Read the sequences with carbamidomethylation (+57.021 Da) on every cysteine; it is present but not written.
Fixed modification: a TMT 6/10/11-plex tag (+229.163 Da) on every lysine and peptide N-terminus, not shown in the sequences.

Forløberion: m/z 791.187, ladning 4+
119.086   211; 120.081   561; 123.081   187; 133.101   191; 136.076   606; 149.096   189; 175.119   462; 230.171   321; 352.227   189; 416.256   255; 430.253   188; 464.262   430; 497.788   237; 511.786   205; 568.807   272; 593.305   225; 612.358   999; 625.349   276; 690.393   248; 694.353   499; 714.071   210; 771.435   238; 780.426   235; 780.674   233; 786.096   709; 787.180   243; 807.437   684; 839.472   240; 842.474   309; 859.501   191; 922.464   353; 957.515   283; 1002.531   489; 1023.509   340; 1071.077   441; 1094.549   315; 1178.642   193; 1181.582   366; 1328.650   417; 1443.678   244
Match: RTPFGAYGGLLKDFSATNLTEFAAR - 0.99
Mods: only the fixed ones; Elemental formula: C139[13C]8H227N35[15N]2O40; Theoretical neutral mass: 3160.7075 Da; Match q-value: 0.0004; Protein match: 3-ketoacyl-CoA thiolase, mitochondrial (Acaa2, Q3UKH3); Location: 14-38; Species: Mus musculus; Precursor neutral mass: 3160.719 Da; Order taken from the database: R1-A6, L11-D13, F14-S15, T17-N18, F22-A24
Fragment matches:
175.119  y1
464.262  y4
593.305  y5
694.353  y6
807.437  y7
859.501  b6
430.253  b6++
511.786  b7++
568.807  b9++
625.349  b10++
612.358  b13+++
690.393  b15+++
714.071  b16+++
771.435  b5-NH3
842.474  b6-NH3
120.081  imm. F
136.076  imm. Y
230.171  whole tag

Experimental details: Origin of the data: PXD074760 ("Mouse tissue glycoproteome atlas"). Species sampled: Mus musculus. Recorded for this sample: strain: C57BL/6N; material: small intestine; extract: glycopeptide enriched (ZIC-HILIC); sex: 5 male and 5 female mice plus pooled reference in one TMT set. For digestion, trypsin was used. Spectra were acquired by HCD fragmentation; the instrument was Orbitrap Exploris 240.